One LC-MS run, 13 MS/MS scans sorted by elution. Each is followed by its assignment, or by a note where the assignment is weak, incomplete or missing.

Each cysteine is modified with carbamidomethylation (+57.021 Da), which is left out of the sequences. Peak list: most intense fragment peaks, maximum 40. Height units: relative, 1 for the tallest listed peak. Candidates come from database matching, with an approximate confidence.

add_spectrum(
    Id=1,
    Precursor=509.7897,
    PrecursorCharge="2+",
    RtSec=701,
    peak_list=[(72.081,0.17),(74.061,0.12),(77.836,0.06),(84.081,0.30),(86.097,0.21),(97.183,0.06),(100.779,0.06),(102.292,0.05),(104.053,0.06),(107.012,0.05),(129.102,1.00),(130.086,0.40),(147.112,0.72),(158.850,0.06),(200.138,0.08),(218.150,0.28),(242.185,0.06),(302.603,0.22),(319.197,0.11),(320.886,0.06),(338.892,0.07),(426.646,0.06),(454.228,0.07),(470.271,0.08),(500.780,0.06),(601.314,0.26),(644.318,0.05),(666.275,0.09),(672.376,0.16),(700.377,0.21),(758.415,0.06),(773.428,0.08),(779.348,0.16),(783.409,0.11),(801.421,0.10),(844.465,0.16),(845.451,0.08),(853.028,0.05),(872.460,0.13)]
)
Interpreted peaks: 147.112 y1 +K, 218.150 y2 +A, 319.197 y3 +T, 470.271 b4, 601.314 b5 +M, 700.377 b6 +V, 801.421 b7 +T, 872.460 b8 +A, 129.102 y1-H2O, 130.086 y1-NH3, 200.138 y2-H2O, 773.428 y7-H2O, 783.409 b7-H2O, 844.465 a8, 500.780 parent-H2O++, 72.081 imm V, 74.061 imm T, 84.081 imm K-NH3, 86.097 imm L/I, 104.053 imm M
Putative peptide: AREIMVTAK - firm
PTMs: none; Formula: C43H79N13O13S; Calculated monoisotopic mass: 1017.5641 Da; Cleavages seen: 5 of 8

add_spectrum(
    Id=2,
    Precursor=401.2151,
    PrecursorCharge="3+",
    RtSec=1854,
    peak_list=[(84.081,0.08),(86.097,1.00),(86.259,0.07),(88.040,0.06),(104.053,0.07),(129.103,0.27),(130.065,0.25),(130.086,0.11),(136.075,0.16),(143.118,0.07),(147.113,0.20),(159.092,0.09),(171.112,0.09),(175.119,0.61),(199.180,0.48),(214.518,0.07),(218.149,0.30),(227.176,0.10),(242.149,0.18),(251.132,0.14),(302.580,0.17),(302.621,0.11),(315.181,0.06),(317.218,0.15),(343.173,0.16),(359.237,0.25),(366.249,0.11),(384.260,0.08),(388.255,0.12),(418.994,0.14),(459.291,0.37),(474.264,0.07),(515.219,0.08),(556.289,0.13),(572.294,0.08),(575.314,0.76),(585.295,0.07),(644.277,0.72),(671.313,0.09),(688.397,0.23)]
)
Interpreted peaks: 147.113 y1 +K, 218.149 y2 +A, 317.218 y3 +V, 388.255 y4 +A, 459.291 y5 +A, 343.173 b3 +RGE, 644.277 b5 +WD, 129.103 y1-H2O, 130.086 y1-NH3, 242.149 VAA internal, 84.081 imm K-NH3, 88.040 imm D, 159.092 imm W
Putative peptide: RGEWDVAAVAK - firm
PTMs: none; Formula: C53H84N16O16; Calculated monoisotopic mass: 1200.6251 Da; Cleavages seen: 7 of 10

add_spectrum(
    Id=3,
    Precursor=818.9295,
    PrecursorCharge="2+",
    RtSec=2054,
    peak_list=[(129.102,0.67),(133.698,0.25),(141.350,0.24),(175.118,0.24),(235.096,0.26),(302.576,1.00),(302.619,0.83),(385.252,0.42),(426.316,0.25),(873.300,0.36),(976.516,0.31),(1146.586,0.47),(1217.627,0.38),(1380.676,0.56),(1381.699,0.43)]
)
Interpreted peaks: 175.118 y1 +R, 385.252 y3 +PL, 1146.586 y10, 1217.627 y11 +A, 1380.676 y12 +Y
Putative peptide: KQYAGNGEQYLPLR - good
PTMs: none; Formula: C73H113N21O22; Calculated monoisotopic mass: 1635.8369 Da; Cleavages seen: 5 of 13

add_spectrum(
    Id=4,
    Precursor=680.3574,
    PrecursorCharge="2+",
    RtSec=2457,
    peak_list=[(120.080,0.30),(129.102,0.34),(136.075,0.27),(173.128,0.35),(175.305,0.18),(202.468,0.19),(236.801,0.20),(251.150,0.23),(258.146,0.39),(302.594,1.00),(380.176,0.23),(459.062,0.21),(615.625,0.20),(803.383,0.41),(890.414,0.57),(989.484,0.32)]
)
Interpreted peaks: 803.383 y7, 890.414 y8 +S, 989.484 y9 +V, 258.146 b3 +SLG, 173.128 a2
Putative peptide: SLGLVSPNGTVCR - good
PTMs: only the fixed ones; Formula: C56H98N18O19S; Calculated monoisotopic mass: 1358.6976 Da; Cleavages seen: 4 of 12

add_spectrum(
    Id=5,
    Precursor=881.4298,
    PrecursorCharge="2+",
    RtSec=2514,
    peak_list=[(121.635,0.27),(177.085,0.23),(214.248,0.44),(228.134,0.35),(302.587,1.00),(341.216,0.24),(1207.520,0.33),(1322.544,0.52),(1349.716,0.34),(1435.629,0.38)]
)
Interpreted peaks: 1207.520 y11, 1322.544 y12 +D, 1435.629 y13 +I, 228.134 b3 +VAG, 341.216 AGVI internal
Putative peptide: VAGVIDNSMTNDEAVAR - good
PTMs: none; Formula: C71H120N22O28S; Calculated monoisotopic mass: 1760.8363 Da; Cleavages seen: 4 of 16

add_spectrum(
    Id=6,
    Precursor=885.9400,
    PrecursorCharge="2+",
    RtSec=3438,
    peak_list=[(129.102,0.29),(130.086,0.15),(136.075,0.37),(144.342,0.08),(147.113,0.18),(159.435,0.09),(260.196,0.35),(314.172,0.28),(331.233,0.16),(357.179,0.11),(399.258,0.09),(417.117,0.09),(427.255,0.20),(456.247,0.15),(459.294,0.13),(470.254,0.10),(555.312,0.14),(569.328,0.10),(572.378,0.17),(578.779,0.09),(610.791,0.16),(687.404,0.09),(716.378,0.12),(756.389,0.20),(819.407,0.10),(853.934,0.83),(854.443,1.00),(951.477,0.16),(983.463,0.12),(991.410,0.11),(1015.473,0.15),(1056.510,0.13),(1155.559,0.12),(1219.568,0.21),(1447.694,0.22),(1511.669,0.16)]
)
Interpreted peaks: 147.113 y1 +K, 260.196 y2 +L, 756.389 y6, 716.378 b6, 1015.473 b9 +PSD, 1219.568 b11 +FG, 1511.669 b13 +YE, 129.102 y1-H2O, 130.086 y1-NH3, 456.247 b4-H2O, 569.328 b5-H2O, 853.934 parent-CH4SO++, 136.075 imm Y, 854.443 parent-CH4SO++ 13C
Putative peptide: GM(ox)LRIEPSDFGYELK - good
PTMs: oxidation on M2; Formula: C79H123N19O25S; Calculated monoisotopic mass: 1769.8658 Da; Cleavages seen: 5 of 14

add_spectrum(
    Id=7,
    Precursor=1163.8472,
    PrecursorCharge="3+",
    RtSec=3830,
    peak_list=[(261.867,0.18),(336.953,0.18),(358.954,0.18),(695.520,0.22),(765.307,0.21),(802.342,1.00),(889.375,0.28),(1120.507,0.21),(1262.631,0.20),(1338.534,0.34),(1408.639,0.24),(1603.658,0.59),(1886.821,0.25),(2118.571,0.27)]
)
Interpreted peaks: 889.375 y8, 1338.534 y12, 1603.658 y15 +PPA, 802.342 y15++, 1120.507 b10, 1886.821 b16, 765.307 PEDFEF internal
Putative peptide: TNIHPESPEDFEFIETPPASCTTPADDCGVR - tentative

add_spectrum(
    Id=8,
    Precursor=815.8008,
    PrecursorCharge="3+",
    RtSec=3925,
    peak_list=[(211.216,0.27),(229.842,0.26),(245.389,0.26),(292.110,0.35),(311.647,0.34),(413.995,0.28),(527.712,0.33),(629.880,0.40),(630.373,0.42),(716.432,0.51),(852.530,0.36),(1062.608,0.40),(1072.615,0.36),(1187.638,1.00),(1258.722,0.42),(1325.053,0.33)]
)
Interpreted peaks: 716.432 y7, 629.880 y12++, 852.530 b8, 1072.615 b10 +GY, 1187.638 b11 +D
Putative peptide: RIAIIIGDGYDPVAFKGIQTAVK - tentative

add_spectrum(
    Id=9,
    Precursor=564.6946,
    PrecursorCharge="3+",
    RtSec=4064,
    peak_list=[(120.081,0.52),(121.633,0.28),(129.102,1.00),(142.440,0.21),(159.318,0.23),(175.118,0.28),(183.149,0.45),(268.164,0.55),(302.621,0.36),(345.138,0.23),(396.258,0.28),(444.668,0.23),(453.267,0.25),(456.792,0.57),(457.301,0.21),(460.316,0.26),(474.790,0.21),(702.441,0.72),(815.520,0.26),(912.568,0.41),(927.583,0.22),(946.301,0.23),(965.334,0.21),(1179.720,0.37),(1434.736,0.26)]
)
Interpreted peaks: 460.316 y4, 702.441 y6 +EI, 815.520 y7 +L, 912.568 y8 +P, 456.792 y8++, 1179.720 y11 +PGI, 129.102 y1-H2O, 268.164 b3-H2O, 396.258 KPGI internal, 453.267 IPLE internal
Putative peptide: ATLVKPGIPLEIVLTK - good
PTMs: none; Formula: C80H142N18O21; Calculated monoisotopic mass: 1691.0597 Da; Cleavages seen: 5 of 15

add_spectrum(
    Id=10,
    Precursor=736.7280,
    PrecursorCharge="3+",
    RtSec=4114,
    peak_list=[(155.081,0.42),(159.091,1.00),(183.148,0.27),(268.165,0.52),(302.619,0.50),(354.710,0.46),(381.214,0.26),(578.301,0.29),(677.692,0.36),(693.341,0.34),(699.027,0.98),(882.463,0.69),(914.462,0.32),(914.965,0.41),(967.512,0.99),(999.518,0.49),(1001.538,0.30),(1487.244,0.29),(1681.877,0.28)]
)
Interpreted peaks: 354.710 y5++, 914.462 y15++, 999.518 y17++ +GL, 268.165 b3 +LPG, 578.301 y4-NH3, 882.463 y15-CH4SO++, 183.148 a2, 914.965 y15++ 13C
Putative peptide: LPGLSM(ox)QTVVTELDLTYRR - tentative

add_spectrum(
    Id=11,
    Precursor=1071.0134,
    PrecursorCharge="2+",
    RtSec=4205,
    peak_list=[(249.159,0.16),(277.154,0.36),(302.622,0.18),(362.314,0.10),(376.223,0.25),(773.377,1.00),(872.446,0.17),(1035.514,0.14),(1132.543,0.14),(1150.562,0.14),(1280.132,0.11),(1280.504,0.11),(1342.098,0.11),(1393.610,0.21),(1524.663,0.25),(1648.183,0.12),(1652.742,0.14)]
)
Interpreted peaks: 773.377 y7, 872.446 y8 +V, 1035.514 y9 +Y, 1393.610 y12 +DEN, 1524.663 y13 +M, 277.154 b2 +YL, 376.223 b3 +V, 249.159 a2
Putative peptide: YLVLQMDENYVPAAEETR - good
PTMs: none; Formula: C94H145N23O32S; Calculated monoisotopic mass: 2140.0147 Da; Cleavages seen: 7 of 17

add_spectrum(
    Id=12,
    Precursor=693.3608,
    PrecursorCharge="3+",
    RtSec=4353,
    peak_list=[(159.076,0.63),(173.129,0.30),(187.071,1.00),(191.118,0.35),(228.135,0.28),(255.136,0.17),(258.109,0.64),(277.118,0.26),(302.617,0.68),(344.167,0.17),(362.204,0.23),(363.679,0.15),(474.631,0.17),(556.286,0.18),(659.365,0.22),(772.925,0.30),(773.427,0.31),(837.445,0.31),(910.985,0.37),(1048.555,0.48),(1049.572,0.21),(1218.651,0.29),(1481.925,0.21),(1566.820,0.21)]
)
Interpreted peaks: 362.204 y4, 556.286 y6 +GH, 1048.555 y10, 1218.651 y12 +GI, 659.365 y13++ +V, 772.925 y15++ +VQ, 837.445 y16++ +E, 910.985 y17++ +F, 187.071 b2 +DA, 258.109 b3 +A, 159.076 a2, 228.135 VQ internal, 277.118 FE internal, 773.427 y15++ 13C
Putative peptide: DAAFEVQVGIHELLGHGTGK - good
PTMs: none; Formula: C92H144N26O29; Calculated monoisotopic mass: 2077.0593 Da; Cleavages seen: 9 of 19

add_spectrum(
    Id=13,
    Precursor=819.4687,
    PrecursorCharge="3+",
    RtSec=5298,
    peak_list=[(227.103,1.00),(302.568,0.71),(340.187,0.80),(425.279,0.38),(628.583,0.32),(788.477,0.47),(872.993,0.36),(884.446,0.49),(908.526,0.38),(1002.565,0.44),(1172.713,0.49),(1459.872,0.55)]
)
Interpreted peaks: 788.477 y7, 1172.713 y11, 1459.872 y14 +STV, 872.993 y17++ +GDI, 908.526 y18++ +A, 1002.565 y20++ +ST, 340.187 b3 +IPE, 884.446 b9, 227.103 PE internal
Putative peptide: IPEISTAGDISTVSAILKEILSAK - good
PTMs: none; Formula: C109H190N26O37; Calculated monoisotopic mass: 2455.3785 Da; Cleavages seen: 8 of 23

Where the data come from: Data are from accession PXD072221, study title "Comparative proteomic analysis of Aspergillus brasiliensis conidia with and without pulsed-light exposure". Sample organism: Aspergillus brasiliensis CBS 101740. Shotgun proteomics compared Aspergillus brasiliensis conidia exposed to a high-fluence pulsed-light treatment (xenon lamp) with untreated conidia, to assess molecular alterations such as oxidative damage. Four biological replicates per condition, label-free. Sample details: strain: CBS 101740; material: conidia; treatment: untreated control; dose: 0 J/cm2. The proteins had been digested by trypsin. The measurements were made on Q Exactive HF.